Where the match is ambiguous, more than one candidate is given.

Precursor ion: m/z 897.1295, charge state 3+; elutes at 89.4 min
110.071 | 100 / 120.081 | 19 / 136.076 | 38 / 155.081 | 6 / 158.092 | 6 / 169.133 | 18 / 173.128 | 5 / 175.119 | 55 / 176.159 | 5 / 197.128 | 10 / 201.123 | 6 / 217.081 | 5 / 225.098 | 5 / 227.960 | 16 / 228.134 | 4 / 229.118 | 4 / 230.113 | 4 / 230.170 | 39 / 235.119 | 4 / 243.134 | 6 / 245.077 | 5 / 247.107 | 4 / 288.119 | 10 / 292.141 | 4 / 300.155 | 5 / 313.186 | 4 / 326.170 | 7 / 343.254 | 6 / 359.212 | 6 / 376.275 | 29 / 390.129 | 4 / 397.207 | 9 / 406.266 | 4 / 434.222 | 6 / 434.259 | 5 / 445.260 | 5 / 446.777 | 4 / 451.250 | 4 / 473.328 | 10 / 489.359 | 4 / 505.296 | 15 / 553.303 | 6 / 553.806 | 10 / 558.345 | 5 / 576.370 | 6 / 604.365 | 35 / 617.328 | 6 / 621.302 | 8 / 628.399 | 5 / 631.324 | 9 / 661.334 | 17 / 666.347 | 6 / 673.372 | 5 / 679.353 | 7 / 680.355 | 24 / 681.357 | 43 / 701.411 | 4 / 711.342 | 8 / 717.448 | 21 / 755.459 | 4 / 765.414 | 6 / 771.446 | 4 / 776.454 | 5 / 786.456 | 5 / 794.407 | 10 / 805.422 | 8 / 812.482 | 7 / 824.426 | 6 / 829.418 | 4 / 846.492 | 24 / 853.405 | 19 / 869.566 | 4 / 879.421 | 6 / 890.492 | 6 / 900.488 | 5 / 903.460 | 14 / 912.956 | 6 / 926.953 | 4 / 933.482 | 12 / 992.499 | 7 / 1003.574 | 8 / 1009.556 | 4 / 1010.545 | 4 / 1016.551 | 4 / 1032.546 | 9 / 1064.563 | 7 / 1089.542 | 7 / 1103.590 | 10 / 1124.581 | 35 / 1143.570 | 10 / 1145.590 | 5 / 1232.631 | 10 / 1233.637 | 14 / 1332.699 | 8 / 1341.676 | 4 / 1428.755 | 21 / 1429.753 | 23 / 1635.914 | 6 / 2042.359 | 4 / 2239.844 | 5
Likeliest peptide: (+229.16)-GFAVIEYDHPVEAVQAISMLDR (confident)
Modified residues: a TMT 6/10/11-plex tag on the N-terminus
Formula: C118[13C]4H190N29[15N]O36S
Monoisotopic mass: 2688.3784 Da
Intensity explained: 57%
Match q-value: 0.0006
Taxon: Drosophila melanogaster
Observed mass: 2688.367 Da
Fragment annotation:
| m/z | ion |
|---|---|
| 175.119 | y1 +R |
| 621.302 | y5 |
| 805.422 | y7 +AI |
| 933.482 | y8 +Q |
| 1032.546 | y9 +V |
| 1103.590 | y10 +A |
| 1232.631 | y11 +E |
| 666.347 | y12 2+ +V |
| 1428.755 | y13 +P |
| 434.259 | b2 +(+229.16)-GF |
| 505.296 | b3 +A |
| 604.365 | b4 +V |
| 717.448 | b5 +I |
| 846.492 | b6 +E |
| 1009.556 | b7 +Y |
| 1124.581 | b8 +D |
| 631.324 | b9 2+ +H |
| 829.418 | b13 2+ |
| 158.092 | y1-NH3 |
| 406.266 | a2 |
| 576.370 | a4 |
| 169.133 | internal PV-CO |
| 173.128 | internal IS-CO |
| 197.128 | internal PV |
| 201.123 | internal IS |
| 228.134 | internal VQ |
| 229.118 | internal VE |
| 235.119 | internal HP |
| 243.134 | internal IE |
| 300.155 | internal VEA |
| 313.186 | internal QAI |
| 326.170 | internal PVE |
| 397.207 | internal PVEA |
| 110.071 | imm. H |
| 120.081 | imm. F |
| 136.076 | imm. Y |
| 230.170 | whole tag |
| 1233.637 | y11 isotope |
| 1429.753 | y13 isotope |

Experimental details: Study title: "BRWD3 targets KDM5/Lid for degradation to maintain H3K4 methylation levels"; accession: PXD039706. Species sampled: Drosophila melanogaster. Recorded for this sample: material: embryos; time: 18-24 h after egg laying; extract: anti-HA immunoprecipitation; mixed conditions: BRWD3-HA IP and Oregon-R control IP, 3 replicates each. Proteins were cut into peptides with trypsin. Data were collected with HCD fragmentation on Orbitrap Fusion.